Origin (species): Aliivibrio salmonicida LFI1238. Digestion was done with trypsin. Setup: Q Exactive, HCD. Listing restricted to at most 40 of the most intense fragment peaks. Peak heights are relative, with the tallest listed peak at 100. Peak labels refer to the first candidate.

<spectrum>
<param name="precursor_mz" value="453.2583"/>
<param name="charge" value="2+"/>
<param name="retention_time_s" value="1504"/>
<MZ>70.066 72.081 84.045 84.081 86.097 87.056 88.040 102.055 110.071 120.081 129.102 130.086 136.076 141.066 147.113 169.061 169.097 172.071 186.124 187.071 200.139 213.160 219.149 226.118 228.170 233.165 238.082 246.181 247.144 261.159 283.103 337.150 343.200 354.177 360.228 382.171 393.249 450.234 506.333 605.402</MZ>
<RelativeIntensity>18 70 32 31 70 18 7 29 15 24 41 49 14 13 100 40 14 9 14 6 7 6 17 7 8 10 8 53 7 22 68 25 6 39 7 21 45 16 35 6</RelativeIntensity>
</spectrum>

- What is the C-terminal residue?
  Lysine (K).

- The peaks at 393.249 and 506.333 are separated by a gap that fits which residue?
  The match is leucine or isoleucine (L/I): gap 113.084, residue mass 113.084.

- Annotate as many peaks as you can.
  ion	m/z
y1	147.11
y2	246.18
y3	393.25
y4	506.33
y5	605.40
y6^2+	360.23
b2	187.07
y1-18	129.10
y1-17	130.09
y2-18	228.17
b2-18	169.06
b3-18	283.10
b4-18	382.17
a1	102.06
int. GN	172.07
int. VL	213.16
int. FV-28	219.15
int. LF-28	233.17
int. FV	247.14
int. LF	261.16
imm. V	72.08
imm. E-18	84.05
imm. K-17	84.08
imm. L/I	86.10
imm. N	87.06
imm. F	120.08

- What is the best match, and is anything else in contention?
  EGNVLFVK (99%)

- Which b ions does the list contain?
  b2.